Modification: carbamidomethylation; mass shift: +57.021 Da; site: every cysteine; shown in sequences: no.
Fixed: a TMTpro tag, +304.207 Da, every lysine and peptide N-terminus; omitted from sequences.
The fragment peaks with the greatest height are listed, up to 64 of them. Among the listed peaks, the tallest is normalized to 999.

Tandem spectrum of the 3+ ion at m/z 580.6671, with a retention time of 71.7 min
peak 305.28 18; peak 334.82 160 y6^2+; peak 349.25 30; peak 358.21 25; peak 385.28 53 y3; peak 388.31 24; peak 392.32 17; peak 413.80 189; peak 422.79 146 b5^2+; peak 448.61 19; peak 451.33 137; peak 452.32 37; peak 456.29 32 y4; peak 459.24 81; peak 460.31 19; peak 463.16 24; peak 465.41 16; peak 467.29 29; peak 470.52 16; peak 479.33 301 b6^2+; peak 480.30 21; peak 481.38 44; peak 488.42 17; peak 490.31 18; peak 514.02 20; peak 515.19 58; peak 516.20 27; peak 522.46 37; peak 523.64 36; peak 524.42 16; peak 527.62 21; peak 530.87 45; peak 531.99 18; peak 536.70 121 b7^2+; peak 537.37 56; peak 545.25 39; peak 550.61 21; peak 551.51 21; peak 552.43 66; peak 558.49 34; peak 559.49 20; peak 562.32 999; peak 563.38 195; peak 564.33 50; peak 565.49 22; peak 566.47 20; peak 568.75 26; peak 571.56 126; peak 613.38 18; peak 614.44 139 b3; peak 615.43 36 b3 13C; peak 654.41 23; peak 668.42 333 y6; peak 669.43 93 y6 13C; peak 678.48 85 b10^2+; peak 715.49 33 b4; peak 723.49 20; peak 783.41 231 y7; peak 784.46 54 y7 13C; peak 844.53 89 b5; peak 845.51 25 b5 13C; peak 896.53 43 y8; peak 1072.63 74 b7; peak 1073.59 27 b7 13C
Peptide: PLVTELDPDAPIR
Probability: 0.99
Elemental formula: C72[13C]7H131N17[15N]2O24
Precursor mass error: +0.3 ppm
Intensity explained: 42%
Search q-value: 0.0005
Organism: Homo sapiens

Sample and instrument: Organism of origin: Homo sapiens. The sample: material: retina (macular punch inferior to fovea); mixed in multiplex: post-mortem interval 12 h and 18 h, 7 donors; fraction: high pH fraction 21% acetonitrile. Digestion was done with trypsin. Measured on Orbitrap Eclipse (CID). Expect fragment mass errors of up to 0.5 m/z.